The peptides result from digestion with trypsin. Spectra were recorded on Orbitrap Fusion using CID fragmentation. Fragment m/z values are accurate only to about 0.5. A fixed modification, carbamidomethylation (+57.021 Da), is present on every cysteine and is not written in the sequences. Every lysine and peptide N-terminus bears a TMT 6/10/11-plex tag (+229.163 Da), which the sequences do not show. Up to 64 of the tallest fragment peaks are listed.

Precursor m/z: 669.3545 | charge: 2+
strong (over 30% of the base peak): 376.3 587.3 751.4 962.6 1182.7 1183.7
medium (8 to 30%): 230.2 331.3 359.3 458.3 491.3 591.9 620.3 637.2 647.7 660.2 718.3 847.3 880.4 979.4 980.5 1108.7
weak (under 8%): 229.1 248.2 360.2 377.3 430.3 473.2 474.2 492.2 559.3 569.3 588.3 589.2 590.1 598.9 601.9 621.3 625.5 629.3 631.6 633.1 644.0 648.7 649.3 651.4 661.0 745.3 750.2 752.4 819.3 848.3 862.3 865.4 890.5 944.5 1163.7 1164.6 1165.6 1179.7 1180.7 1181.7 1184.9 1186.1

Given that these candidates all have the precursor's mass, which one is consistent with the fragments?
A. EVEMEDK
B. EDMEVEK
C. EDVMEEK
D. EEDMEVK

Candidate A. Matching the b and y ions to the spectrum gives 12 for A, 5 for B, 5 for C and 4 for D.

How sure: 0.99
Peak identities: 376.3: y1, 491.3: y2, 620.3: y3, 751.4: y4, 880.4: y5, 979.4: y6, 458.3: b2, 587.3: b3, 718.3: b4, 847.3: b5, 962.6: b6, 473.2: y2-H2O, 862.3: y5-H2O, 569.3: b3-H2O, 331.3: a1, 430.3: a2, 559.3: a3, 819.3: a5, 359.3: b1 or y1-NH3, 660.2: parent-H2O++, 377.3: y1 isotope, 492.2: y2 isotope, 588.3: b3 isotope, 621.3: y3 isotope, 752.4: y4 isotope, 848.3: b5 isotope, 980.5: y6 isotope